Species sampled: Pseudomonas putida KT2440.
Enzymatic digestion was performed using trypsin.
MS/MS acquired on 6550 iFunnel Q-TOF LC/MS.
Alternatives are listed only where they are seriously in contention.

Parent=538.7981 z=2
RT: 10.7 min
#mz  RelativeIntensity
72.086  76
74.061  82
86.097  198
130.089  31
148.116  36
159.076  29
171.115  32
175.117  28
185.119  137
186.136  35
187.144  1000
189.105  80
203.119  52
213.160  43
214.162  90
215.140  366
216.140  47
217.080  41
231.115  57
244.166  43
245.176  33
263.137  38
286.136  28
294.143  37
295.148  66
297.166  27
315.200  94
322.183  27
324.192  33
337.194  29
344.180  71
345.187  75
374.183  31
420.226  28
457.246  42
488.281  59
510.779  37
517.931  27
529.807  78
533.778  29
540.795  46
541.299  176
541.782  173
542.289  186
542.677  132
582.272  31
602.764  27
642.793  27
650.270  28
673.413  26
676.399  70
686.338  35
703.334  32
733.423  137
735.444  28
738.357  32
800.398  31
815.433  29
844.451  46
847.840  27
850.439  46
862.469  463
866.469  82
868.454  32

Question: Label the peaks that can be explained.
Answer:
a2: 187.144
y8: 862.469
b2: 215.140
immonium L/I: 86.097
y7: 733.423
y3: 315.200
a1: 74.061
precursor-H2O^2+: 529.807
b3: 344.180
y6: 676.399
y9^2+: 488.281
y8-H2O: 844.451
y2: 244.166
b8-H2O: 815.433
int GT: 159.076

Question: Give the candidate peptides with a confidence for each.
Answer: TIEGTFIAPK (near certain)

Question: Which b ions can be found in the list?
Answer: b2 and b3.